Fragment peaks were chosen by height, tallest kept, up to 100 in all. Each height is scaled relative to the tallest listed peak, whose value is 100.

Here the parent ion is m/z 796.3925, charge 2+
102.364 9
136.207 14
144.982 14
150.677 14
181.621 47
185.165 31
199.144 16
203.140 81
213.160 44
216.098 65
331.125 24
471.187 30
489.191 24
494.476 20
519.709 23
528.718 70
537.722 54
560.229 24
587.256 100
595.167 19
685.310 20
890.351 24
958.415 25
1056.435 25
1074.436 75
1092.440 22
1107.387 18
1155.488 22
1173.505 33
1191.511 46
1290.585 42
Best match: SQDSAAGDGTTTVVVIA
Assignment confidence: very strong
Calculated mass: 1590.7737 Da
Error: -2.0 ppm
Explained intensity: 54%
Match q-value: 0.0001
Neutral mass: 1590.770 Da
Peptide ends: one end was not made by the enzyme
Residues whose order the peaks leave open: S1-Q2, S4-A5, G7-T10, I16-A17
Fragment ions: 203.140 (y2 +IA), 216.098 (b2 +SQ), 331.125 (b3 +D), 489.191 (b5 +SA), 560.229 (b6 +A), 890.351 (b10), 1092.440 (b12 +TT), 1191.511 (b13 +V), 1290.585 (b14 +V), 471.187 (b5-H2O), 1074.436 (b12-H2O), 1173.505 (b13-H2O), 185.165 (int VI-CO), 199.144 (int VV), 213.160 (int VI)

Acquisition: The sample derives from Arabidopsis thaliana. Enzyme used for proteolysis: trypsin. Note that the data were acquired on Orbitrap Fusion with HCD fragmentation.